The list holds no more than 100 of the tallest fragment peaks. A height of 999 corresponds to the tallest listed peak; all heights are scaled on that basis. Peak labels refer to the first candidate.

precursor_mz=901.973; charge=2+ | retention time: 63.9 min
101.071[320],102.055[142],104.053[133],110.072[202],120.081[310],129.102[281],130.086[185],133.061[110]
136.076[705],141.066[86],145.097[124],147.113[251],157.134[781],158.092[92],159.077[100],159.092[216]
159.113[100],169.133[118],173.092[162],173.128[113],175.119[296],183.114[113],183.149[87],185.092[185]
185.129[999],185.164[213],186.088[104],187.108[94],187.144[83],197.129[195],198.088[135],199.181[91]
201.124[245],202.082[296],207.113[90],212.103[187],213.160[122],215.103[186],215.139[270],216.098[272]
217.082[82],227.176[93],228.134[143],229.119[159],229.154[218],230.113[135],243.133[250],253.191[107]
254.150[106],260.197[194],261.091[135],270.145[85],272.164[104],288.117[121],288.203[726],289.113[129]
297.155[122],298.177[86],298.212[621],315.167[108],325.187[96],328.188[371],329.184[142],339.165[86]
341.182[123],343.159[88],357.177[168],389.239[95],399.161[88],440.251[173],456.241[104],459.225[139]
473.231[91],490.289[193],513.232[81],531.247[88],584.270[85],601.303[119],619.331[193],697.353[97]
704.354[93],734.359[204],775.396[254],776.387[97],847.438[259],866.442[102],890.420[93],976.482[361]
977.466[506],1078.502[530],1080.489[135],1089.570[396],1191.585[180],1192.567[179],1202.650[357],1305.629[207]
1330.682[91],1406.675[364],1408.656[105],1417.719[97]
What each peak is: y1 +R 175.119, y2 +L 288.203, y6 704.354, y7 +A 775.396, y8 +D 890.420, y10 +TS 1078.502, y11 +L 1191.585, y12 +N 1305.629, y13 +T 1406.675, b2 +AI 185.129, b3 +L 298.212, y1-NH3 158.092, a2 157.134, internal-DAT 288.117, internal-VTN-H2O 297.155, internal-VTN 315.167, internal-TNL 329.184, immonium E 102.055
Match: AILVTNLTSDATEADLR (0.90)
Formula: C76H131N21O29
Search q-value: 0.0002
Protein match: DNA-binding protein modulo (mod, P13469)
Protein positions: 421-437
Measured neutral mass: 1801.931 Da
Residues whose order the peaks leave open: A1-I2, T8-S9, T12-D15
Likely co-fragmented peptide: ALSNSQLLELDETELK [z=2] - y1 147.113, y2 260.197, y3 389.239, y4 490.289, y5 619.331, y6 734.359, y7 847.438, y8 976.482, y9 1089.570, y10 1202.650

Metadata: organism=Drosophila melanogaster. Protease for the digest: trypsin. Instrument and fragmentation method: Q Exactive, HCD.